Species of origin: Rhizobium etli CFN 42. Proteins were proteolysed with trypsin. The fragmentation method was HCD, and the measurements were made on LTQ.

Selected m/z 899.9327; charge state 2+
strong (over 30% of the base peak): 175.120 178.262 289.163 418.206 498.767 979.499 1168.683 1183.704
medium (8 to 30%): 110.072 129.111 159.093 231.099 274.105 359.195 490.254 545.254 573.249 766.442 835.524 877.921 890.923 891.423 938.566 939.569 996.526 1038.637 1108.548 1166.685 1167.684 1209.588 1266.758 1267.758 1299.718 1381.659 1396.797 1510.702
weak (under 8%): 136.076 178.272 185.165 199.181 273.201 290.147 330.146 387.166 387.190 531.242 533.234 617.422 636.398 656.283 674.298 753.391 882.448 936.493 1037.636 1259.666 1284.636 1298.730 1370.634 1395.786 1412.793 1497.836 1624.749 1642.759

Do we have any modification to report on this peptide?
Yes, record cyclisation to pyroglutamate on the N-terminus.

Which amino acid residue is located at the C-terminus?
Arginine, written R.

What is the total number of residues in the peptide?
Length: 15 residues.

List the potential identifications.
(-17.03)-QFAGWTEPPIRDENR, 0.99

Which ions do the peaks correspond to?
159.09: Imm-W | 175.12: y1 | 231.10: int TE | 289.16: y2 | 330.15: b3 | 387.17: b4 | 418.21: y3 | 490.25: y8-NH3^2+ | 498.77: y8^2+ | 533.23: y4 | 545.25: a5 | 573.25: b5 | 656.28: b6-H2O | 674.30: b6 | 882.45: y7-NH3 | 890.92: p-H2O^2+ | 891.42: p-NH3^2+ | 979.50: y8-NH3 | 996.53: y8 | 1108.55: y9-NH3 | 1209.59: y10-NH3 | 1381.66: b12 | 1510.70: b13 | 1624.75: b14

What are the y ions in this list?
y1, y2, y3, y4 and y8.

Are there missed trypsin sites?
1, namely after R11.

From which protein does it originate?
Oxidoreductase protein (mocA, Q2K6N8), residues 236 to 250.

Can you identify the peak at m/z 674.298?
m/z 674.298: b6, the first 6 residues (QFAGWT), charge 1+.